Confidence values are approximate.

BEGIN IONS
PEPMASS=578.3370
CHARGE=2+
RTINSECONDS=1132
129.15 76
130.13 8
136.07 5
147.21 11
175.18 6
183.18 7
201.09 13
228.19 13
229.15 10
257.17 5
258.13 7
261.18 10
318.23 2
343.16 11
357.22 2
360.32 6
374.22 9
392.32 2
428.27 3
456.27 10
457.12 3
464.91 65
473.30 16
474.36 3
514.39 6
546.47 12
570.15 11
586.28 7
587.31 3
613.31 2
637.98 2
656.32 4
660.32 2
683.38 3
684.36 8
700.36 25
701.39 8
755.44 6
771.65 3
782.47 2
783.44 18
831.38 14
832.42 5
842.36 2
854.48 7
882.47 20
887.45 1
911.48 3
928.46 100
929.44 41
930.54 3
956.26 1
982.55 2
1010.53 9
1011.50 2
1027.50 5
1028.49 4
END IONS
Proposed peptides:
  KVPMNIVAQR (confidence 99%)
Mods: none
Elemental formula: C50H90N16O13S
Calculated monoisotopic mass: 1154.6594 Da
Mass error: +0.0 ppm
Share of listed intensity explained: 57%
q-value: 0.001
Neutral mass: 1154.659 Da
Residues the ladder does not order: A8-Q9
Fragment matches: 928.46 y8; 464.91 y8²⁺; 929.44 y8+i; 700.36 y6; 473.30 y4; 831.38 y7; 228.19 b2; 456.27 b4; 374.22 y3; 1010.53 y9-NH3; 701.39 y6+i; 586.28 y5; 514.39 y9²⁺; 175.18 y1; 832.42 y7+i; 1027.50 y9; 1028.49 y9+i; 428.27 a4; 587.31 y5+i; 911.48 y8-NH3; 457.12 b4+i; 474.36 y4+i; 357.22 y3-NH3; 782.47 b7; 1011.50 y9-NH3+i

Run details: Cleaved with trypsin. Instrument used: Orbitrap Fusion. Fragmentation used: HCD. Fragments were measured at unit resolution, so match them within 0.5 m/z.